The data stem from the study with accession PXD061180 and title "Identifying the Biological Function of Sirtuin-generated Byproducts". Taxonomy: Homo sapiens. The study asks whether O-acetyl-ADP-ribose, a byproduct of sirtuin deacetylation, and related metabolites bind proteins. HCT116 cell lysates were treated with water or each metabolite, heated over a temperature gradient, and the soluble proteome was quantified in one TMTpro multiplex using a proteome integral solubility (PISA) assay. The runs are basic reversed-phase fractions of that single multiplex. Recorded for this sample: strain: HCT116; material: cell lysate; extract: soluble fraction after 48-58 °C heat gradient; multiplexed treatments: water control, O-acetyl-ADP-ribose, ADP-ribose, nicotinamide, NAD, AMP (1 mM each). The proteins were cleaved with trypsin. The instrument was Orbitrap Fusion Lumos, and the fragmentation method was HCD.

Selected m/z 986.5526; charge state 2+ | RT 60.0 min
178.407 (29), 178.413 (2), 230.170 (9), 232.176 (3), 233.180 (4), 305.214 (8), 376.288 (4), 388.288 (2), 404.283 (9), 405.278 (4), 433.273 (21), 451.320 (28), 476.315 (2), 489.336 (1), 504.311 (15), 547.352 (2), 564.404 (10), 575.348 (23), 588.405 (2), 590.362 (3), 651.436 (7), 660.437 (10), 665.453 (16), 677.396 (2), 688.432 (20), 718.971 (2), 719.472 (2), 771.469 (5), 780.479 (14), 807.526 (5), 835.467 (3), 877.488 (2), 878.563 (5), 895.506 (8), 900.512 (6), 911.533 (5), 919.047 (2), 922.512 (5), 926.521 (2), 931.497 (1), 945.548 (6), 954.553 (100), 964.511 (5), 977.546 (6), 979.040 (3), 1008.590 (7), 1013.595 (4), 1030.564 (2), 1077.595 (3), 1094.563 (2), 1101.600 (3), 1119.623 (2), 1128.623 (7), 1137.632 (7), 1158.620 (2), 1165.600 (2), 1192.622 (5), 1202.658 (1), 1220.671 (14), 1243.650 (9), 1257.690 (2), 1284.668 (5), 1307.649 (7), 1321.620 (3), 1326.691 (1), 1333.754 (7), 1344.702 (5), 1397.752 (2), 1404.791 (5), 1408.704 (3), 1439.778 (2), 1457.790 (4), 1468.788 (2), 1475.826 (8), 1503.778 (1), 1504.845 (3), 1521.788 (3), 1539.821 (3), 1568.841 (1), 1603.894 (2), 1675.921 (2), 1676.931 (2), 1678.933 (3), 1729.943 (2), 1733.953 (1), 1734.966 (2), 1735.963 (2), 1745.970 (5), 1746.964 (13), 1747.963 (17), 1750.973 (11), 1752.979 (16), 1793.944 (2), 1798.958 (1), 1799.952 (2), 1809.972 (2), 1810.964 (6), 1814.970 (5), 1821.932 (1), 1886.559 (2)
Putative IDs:
- (+304.21)-QAAIM(+15.99)ELDDTLK(+304.21) (secure, 99%)
Elemental formula: C73[13C]14H148N16[15N]4O28S
Monoisotopic mass: 1971.0844 Da
Explained intensity: 63%
Backbone bonds with an ion: 11 of 11
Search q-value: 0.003
Cleavage: one end was not made by the enzyme
Residues the ladder does not order: none
Fragment matches: 451.320 -> y1, 564.404 -> y2, 665.453 -> y3, 780.479 -> y4, 895.506 -> y5, 1008.590 -> y6, 1137.632 -> y7, 1284.668 -> y8, 1397.752 -> y9, 1468.788 -> y10, 1539.821 -> y11, 433.273 -> b1, 504.311 -> b2, 575.348 -> b3, 688.432 -> b4, 835.467 -> b5, 964.511 -> b6, 1077.595 -> b7, 1192.622 -> b8, 1307.649 -> b9, 1408.704 -> b10, 1521.788 -> b11, 877.488 -> y5-H2O, 1119.623 -> y7-H2O, 1220.671 -> y8-CH4SO, 1333.754 -> y9-CH4SO, 1404.791 -> y10-CH4SO, 1475.826 -> y11-CH4SO, 771.469 -> b5-CH4SO, 900.512 -> b6-CH4SO, 1013.595 -> b7-CH4SO, 1128.623 -> b8-CH4SO, 1243.650 -> b9-CH4SO, 1344.702 -> b10-CH4SO, 1457.790 -> b11-CH4SO, 1503.778 -> b11-H2O, 405.278 -> a1, 476.315 -> a2, 547.352 -> a3, 660.437 -> a4, 954.553 -> precursor-CH4SO^2, 977.546 -> precursor-H2O^2, 305.214 -> tag ion